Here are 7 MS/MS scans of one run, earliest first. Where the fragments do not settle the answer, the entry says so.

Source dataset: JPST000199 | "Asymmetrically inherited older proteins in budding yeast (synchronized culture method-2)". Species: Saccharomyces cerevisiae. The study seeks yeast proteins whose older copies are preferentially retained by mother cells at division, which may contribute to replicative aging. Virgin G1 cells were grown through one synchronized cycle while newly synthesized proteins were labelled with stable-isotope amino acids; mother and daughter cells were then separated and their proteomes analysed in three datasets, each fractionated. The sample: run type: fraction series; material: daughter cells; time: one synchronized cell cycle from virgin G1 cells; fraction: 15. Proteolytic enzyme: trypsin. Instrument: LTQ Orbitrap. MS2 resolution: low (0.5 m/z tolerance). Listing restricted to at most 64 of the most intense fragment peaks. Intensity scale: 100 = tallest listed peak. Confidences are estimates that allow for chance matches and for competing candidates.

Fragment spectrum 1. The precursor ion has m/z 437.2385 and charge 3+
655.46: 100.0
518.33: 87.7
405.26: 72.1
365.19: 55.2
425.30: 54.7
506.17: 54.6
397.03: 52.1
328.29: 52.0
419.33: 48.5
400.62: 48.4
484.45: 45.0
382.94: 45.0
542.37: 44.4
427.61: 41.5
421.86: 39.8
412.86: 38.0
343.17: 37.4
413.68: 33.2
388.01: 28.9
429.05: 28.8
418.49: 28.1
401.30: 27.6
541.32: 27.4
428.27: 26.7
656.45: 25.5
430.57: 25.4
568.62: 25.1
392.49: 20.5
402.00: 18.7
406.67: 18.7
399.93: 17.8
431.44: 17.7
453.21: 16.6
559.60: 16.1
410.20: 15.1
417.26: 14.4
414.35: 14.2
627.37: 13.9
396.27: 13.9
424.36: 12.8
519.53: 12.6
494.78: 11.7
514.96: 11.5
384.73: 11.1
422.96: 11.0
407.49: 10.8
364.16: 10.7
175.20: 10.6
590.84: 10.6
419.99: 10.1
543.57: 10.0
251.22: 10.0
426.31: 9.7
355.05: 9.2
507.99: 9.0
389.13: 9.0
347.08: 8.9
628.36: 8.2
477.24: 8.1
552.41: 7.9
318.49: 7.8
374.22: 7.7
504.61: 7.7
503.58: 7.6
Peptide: RADAQIHITER
Posterior probability: 99%
Modified residues: none
Calculated mass: 1308.6898 Da
Explained intensity: 36%
Measured neutral mass: 1308.694 Da
Ions assigned: 175.20 is y1, 328.29 is y5++ or b6++, 343.17 is b3, 384.73 is y6++, 396.27 is b4-H2O, 397.03 is b7++, 405.26 is y3, 414.35 is b4, 484.45 is y8++, 518.33 is y4, 519.53 is y4 M+1, 542.37 is b5, 543.57 is b5 M+1, 568.62 is b10++ or y10-H2O++, 655.46 is y5 or b6

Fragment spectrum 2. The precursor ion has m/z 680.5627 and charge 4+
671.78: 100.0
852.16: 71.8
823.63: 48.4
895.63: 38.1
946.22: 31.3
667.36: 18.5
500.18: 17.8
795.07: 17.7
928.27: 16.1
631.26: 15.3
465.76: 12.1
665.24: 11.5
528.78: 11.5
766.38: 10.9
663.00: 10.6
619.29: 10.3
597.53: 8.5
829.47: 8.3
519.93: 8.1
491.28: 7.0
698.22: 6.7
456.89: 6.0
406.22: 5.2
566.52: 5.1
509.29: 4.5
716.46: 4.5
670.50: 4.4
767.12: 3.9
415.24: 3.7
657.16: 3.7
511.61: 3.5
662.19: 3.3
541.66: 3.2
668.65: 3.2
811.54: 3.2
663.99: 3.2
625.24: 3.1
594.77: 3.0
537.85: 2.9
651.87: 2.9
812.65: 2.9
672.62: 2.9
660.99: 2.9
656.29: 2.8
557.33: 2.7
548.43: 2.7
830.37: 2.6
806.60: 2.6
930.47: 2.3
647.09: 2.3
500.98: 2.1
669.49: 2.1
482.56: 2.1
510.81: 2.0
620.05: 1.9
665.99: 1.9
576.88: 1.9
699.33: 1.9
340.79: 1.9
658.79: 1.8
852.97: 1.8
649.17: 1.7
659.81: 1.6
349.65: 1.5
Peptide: HETSSSSITSGGGPAASTTSTHC(cam)SGNIK
Posterior probability: 90%
Modified residues: carbamidomethylation on C23
Calculated mass: 2718.2151 Da
Explained intensity: 48%
Measured neutral mass: 2718.222 Da
Ions assigned: 465.76 is b9++, 500.18 is y5-H2O or b10-H2O++, 597.53 is y19+++, 631.26 is y20+++, 716.46 is b7, 766.38 is y15++, 795.07 is y16++, 823.63 is y17++, 829.47 is b8, 830.37 is b8 M+1, 852.16 is y18++, 895.63 is y19++, 930.47 is b9, 946.22 is y20++

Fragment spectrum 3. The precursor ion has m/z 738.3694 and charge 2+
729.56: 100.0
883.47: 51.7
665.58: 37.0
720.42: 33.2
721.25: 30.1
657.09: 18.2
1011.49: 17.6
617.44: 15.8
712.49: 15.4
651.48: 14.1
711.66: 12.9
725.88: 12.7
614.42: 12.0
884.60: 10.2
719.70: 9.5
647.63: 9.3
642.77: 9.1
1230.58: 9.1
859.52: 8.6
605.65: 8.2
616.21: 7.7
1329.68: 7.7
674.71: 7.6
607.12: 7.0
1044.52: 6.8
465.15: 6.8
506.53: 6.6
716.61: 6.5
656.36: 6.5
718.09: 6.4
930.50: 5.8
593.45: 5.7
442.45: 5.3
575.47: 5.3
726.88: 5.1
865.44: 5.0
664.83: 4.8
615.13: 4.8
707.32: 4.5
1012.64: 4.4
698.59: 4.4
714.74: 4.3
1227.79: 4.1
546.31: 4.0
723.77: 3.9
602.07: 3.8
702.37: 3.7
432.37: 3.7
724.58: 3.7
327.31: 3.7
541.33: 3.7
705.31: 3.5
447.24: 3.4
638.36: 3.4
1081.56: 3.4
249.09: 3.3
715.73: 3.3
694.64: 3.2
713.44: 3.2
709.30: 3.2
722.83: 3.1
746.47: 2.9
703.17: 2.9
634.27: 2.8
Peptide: FTTDKHEANWVK
Posterior probability: 99%
Modified residues: none
Calculated mass: 1474.7205 Da
Explained intensity: 55%
Measured neutral mass: 1474.724 Da
Ions assigned: 249.09 is b2, 432.37 is y3, 442.45 is y7++, 447.24 is b4-H2O, 465.15 is b4, 546.31 is y4, 593.45 is b5, 614.42 is y10++, 617.44 is y5, 664.83 is y11++, 665.58 is b11++, 702.37 is a6, 712.49 is b6-H2O, 729.56 is p-H2O++, 746.47 is y6, 859.52 is b7, 865.44 is y7-H2O, 883.47 is y7, 884.60 is y7 M+1, 930.50 is b8, 1011.49 is y8, 1012.64 is y8 M+1, 1044.52 is b9, 1227.79 is y10, 1230.58 is b10, 1329.68 is b11

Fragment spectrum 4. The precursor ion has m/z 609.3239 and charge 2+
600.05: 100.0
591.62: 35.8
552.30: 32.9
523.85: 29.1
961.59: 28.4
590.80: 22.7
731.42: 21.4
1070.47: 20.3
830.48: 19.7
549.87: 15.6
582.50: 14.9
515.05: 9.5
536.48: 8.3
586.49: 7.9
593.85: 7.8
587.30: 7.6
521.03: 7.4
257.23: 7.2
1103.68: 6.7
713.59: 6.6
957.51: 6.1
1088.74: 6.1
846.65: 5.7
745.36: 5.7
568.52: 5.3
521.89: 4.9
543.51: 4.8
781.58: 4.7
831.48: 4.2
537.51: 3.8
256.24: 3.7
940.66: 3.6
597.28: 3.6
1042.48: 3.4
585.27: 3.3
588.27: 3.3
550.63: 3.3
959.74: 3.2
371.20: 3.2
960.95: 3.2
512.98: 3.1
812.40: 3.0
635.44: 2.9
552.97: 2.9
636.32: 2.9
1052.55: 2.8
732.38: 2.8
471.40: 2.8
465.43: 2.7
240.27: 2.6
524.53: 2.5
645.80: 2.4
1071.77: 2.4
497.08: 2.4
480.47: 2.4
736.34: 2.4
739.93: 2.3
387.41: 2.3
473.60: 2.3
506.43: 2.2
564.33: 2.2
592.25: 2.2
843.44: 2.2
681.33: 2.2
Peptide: unidentified
Measured neutral mass: 1216.633 Da

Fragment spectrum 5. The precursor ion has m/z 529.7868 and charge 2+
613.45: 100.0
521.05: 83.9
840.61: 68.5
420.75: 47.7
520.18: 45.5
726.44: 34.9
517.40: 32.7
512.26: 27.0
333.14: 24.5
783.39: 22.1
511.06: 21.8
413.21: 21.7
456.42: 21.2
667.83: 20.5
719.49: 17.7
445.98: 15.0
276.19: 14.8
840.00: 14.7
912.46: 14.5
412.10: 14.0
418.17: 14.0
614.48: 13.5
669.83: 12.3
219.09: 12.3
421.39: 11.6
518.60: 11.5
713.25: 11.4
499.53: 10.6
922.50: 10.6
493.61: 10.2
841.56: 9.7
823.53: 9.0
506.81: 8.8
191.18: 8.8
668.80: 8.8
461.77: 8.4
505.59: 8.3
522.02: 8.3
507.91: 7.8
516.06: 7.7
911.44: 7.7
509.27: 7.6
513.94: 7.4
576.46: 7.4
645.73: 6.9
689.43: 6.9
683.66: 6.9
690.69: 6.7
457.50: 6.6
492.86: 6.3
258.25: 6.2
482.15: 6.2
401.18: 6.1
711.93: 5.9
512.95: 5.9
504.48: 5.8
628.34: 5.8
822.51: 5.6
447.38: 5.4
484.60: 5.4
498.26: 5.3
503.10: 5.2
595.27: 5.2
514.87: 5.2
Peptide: FANLSLHEK
Posterior probability: 99%
Modified residues: none
Calculated mass: 1057.5556 Da
Explained intensity: 52%
Measured neutral mass: 1057.559 Da
Ions assigned: 191.18 is a2, 219.09 is b2, 276.19 is y2, 333.14 is b3, 413.21 is y3, 420.75 is y7++, 456.42 is y8++, 509.27 is y4-NH3, 521.05 is p-H2O++, 595.27 is y5-H2O, 613.45 is y5, 614.48 is y5 M+1, 628.34 is b6-H2O, 726.44 is y6, 783.39 is b7, 822.51 is y7-H2O, 840.61 is y7, 841.56 is y7 M+1, 911.44 is y8, 912.46 is b8

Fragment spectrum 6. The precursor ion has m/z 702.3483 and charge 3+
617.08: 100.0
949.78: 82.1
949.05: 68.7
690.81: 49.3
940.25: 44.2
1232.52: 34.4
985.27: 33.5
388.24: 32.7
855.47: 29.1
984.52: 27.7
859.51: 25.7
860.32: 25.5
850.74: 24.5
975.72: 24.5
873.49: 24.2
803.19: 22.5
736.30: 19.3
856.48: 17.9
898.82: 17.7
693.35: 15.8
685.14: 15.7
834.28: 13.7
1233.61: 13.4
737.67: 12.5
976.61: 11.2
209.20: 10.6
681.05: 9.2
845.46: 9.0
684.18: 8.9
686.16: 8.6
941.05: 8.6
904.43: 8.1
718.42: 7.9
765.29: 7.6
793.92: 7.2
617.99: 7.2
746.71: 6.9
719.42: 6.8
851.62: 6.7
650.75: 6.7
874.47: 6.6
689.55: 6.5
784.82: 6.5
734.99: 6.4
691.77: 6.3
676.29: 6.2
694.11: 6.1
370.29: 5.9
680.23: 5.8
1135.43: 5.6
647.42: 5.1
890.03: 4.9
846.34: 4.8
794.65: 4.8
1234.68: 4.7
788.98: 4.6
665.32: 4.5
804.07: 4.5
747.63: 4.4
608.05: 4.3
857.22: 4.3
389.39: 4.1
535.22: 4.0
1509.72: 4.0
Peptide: HATEVVVHPC(cam)ATNGMLPGSK
Posterior probability: 99%
Modified residues: carbamidomethylation on C10
Calculated mass: 2104.0194 Da
Explained intensity: 63%
Measured neutral mass: 2104.023 Da
Ions assigned: 209.20 is b2, 370.29 is y4-H2O, 388.24 is y4, 389.39 is y4 M+1, 617.08 is y12++, 676.29 is y13-H2O++, 685.14 is y13++, 718.42 is b7-H2O, 734.99 is y14++, 736.30 is b7, 737.67 is b14++, 793.92 is b15-H2O++, 803.19 is b15++ or y8, 834.28 is y16++, 845.46 is a8, 850.74 is b16-H2O++ or b16-NH3++, 855.47 is b8-H2O, 856.48 is b8-H2O M+1, 859.51 is b16++, 873.49 is b8, 874.47 is b8 M+1, 898.82 is y17++ or b17-H2O++, 904.43 is y9, 940.25 is y18-H2O++, 949.05 is y18++, 975.72 is y19-H2O++ or y10, 984.52 is y19++, 1135.43 is y11, 1232.52 is y12, 1233.61 is y12 M+1

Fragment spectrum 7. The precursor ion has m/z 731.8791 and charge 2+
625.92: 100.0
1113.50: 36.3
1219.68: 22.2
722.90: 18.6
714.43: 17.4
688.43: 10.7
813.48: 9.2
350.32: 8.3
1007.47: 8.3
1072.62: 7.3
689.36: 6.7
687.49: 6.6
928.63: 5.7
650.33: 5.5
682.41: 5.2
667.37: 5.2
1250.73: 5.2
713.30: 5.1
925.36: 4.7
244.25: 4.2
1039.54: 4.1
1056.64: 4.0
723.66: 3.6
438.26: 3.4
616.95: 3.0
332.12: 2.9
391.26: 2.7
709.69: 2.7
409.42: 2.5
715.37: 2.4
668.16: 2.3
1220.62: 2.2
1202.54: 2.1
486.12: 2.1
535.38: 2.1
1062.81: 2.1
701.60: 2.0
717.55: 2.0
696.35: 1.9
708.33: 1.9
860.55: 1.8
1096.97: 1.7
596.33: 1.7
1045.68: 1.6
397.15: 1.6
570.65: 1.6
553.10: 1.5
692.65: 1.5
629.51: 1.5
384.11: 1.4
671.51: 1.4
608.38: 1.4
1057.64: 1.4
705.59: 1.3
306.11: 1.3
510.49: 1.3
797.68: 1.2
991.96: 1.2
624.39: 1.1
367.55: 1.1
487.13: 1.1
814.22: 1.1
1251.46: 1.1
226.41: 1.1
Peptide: VIHGQDFQFFPK
Posterior probability: 99%
Modified residues: none
Calculated mass: 1461.7405 Da
Explained intensity: 66%
Measured neutral mass: 1461.744 Da
Ions assigned: 244.25 is y2, 350.32 is b3, 391.26 is y3, 535.38 is b5, 616.95 is y10-H2O++, 625.92 is y10++, 650.33 is b6, 682.41 is y11++, 722.90 is p-H2O++, 813.48 is y6, 928.63 is y7, 1039.54 is y8-NH3, 1056.64 is y8, 1057.64 is y8 M+1, 1072.62 is b9, 1113.50 is y9, 1219.68 is b10, 1220.62 is b10 M+1, 1250.73 is y10